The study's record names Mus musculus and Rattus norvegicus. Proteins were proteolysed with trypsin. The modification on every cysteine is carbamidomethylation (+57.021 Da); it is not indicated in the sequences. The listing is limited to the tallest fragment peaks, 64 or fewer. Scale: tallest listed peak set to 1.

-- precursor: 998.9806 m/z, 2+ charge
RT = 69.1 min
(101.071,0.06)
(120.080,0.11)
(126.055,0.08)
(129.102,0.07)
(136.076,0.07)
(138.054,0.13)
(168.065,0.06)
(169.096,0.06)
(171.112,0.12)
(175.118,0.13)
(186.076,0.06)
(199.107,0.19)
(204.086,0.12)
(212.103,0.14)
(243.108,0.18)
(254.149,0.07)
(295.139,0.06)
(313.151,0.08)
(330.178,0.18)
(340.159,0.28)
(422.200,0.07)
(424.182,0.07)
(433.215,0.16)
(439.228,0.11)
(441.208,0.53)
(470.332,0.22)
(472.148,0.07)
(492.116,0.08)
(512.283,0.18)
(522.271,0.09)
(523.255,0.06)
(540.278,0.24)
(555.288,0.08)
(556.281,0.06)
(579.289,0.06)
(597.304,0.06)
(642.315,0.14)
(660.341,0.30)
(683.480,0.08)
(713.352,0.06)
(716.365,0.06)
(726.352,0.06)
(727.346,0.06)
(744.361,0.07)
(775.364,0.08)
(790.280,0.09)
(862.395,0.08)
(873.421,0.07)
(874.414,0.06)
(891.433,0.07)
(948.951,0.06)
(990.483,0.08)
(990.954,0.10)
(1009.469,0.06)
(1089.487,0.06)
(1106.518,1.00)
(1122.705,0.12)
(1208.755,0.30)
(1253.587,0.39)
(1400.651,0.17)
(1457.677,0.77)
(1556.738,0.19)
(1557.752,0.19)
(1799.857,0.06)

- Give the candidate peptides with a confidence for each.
  TPNQVGFFPFSDQVGNSR
Probability: 0.99
Not ruled out: n/a

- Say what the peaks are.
  y10	1106.518
y13	1457.677
b4	441.208
y11	1253.587
y6	660.341
internal-PNQ	340.159
b5	540.278
y14 13C	1557.752
b2	199.107
y14	1556.738
a5	512.283
internal-NQ	243.108
y12	1400.651
y4	433.215
internal-PN	212.103
y1	175.118
a2	171.112
internal-PNQV	439.228
immonium F	120.080
b5-H2O	522.271
y8	862.395
b3	313.151
y7	775.364
b7	744.361
b8	891.433
b4-NH3	424.182
b8-H2O	873.421
b3-H2O	295.139
y10-NH3	1089.487
immonium Q	101.071
b7-H2O	726.352
b5-NH3	523.255
b6-H2O	579.289
b8-NH3	874.414
y9	1009.469
a7	716.365
b7-NH3	727.346
b6	597.304

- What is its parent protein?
  AHNAK nucleoprotein 2 (Ahnak2, A0A7N9VR94, Mus musculus), residues 2537 to 2554.